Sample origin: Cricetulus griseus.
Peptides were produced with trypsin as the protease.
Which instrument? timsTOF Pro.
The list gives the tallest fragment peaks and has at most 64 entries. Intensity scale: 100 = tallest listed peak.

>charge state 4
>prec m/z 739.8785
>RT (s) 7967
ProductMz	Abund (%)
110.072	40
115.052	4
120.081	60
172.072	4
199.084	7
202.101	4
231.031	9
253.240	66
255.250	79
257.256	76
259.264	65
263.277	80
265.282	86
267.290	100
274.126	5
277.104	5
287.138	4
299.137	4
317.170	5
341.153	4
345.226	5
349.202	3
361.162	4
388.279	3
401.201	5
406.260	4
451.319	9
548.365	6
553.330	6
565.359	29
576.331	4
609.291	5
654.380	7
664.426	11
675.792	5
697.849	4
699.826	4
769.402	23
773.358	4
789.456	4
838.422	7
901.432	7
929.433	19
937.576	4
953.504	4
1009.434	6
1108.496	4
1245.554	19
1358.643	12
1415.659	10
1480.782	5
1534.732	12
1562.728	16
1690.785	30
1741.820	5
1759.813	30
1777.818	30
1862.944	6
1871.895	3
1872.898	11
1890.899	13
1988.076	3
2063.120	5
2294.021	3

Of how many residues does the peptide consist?
22 residues.

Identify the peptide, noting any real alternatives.
[TMTpro]-C[Carbamidomethyl]SGNGGGDVHLGFQSLLC[Carbamidomethyl]EVNK[TMTpro]
Assignment confidence: 99%
Also possible: none in contention

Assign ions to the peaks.
451.319 is y1+; 565.359 is y2+; 664.426 is y3+; 953.504 is y5+; 609.291 is b3+; 1009.434 is b8+; 1108.496 is b9+; 1245.554 is b10+; 1358.643 is b11+; 1415.659 is b12+; 1562.728 is b13+; 1690.785 is b14+; 1777.818 is b15+; 1890.899 is b16+; 699.826 is b12-NH3++; 773.358 is b13-NH3++; 1759.813 is b15-H2O+; 1872.898 is b16-H2O+; 1534.732 is a13+; 172.072 is GGG internal; 110.072 is imm. H; 120.081 is imm. F

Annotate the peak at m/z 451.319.
m/z 451.319 is y1+: the last residue (K), charge 1+.

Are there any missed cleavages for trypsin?
None present.

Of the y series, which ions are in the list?
y1, y2, y3 and y5.

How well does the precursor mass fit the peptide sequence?
The computed m/z is 739.8780; the error is therefore +0.7 ppm.